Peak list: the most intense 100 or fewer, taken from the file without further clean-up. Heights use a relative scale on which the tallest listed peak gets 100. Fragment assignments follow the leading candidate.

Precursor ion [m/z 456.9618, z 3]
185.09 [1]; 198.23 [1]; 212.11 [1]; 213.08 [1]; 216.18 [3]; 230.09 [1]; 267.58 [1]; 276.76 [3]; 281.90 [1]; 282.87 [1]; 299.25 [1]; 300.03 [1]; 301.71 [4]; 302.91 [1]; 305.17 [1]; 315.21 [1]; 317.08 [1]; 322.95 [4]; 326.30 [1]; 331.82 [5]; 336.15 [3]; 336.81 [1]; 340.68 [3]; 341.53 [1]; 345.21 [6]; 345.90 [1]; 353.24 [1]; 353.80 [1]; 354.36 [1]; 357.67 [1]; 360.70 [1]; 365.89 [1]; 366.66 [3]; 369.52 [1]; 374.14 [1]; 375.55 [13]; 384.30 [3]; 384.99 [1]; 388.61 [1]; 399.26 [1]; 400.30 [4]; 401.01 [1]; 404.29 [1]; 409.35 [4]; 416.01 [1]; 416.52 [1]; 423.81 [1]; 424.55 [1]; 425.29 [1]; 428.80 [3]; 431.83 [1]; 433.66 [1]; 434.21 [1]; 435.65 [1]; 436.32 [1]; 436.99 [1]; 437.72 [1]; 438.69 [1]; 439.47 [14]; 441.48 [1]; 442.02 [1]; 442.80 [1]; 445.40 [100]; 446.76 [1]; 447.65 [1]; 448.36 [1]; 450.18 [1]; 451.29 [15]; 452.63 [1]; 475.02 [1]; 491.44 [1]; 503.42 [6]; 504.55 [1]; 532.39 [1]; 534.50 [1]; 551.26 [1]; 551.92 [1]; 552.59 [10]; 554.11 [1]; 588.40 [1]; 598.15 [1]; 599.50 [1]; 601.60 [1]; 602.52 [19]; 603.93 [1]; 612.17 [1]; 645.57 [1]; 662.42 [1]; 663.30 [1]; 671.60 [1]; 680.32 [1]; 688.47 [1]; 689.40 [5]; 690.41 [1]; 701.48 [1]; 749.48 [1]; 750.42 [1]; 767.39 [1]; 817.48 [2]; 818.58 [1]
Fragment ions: 451.29 [y1], 552.59 [y2], 276.76 [y2 2+], 340.68 [y3 2+], 384.30 [y4 2+], 503.42 [b2], 602.52 [b3], 689.40 [b4], 345.21 [b4 2+], 409.35 [b5 2+], 375.55 [y4-H2O 2+], 336.15 [b4-H2O 2+], 400.30 [b5-H2O 2+], 504.55 [b2 13C], 690.41 [b4 13C]
Peptide: [TMTpro]-VVVSQTK[TMTpro] (firm, 99%)
Molecular formula: C49[13C]14H111N11[15N]4O17
Calculated monoisotopic mass: 1367.8633 Da
Share of listed intensity explained: 35%
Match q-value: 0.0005
Protein: Nucleolin (Ncl, P09405)
Position in protein: 64-70
Taxon: Mus musculus
Residues whose order the peaks leave open: V1-V2

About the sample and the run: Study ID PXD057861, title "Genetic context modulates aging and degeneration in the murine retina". The sample was taken from Mus musculus. Sample conditions: material: retina; mixed conditions: nine mouse strains at 4, 12 and 18 months, both sexes, plus pooled carrier channel. Cleaved with trypsin. MS2 spectra: CID, acquired on Orbitrap Eclipse. MS2 resolution: low (0.5 m/z tolerance).